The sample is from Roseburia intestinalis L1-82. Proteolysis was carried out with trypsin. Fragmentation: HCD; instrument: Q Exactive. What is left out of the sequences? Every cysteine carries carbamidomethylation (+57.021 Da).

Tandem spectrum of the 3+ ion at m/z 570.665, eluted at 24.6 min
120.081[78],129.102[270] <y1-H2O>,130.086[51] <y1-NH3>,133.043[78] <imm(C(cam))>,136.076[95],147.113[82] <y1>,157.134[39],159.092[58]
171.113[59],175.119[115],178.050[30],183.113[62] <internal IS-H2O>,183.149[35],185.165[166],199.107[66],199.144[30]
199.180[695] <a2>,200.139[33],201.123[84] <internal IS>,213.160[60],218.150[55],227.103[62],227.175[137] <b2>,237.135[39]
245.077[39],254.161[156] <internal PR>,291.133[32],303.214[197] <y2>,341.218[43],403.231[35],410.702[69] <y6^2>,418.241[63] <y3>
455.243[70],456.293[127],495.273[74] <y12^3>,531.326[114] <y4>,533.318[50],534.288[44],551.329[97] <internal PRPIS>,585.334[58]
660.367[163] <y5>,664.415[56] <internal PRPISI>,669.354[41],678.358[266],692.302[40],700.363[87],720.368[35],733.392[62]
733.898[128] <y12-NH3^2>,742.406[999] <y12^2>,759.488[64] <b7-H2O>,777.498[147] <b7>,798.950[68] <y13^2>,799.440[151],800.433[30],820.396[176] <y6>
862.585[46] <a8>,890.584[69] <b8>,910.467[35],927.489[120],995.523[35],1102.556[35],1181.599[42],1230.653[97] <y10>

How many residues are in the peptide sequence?
Its length is 14 residues.

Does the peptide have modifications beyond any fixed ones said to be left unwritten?
None to report.

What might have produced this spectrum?
LLPRPISICEIDRK (very strong)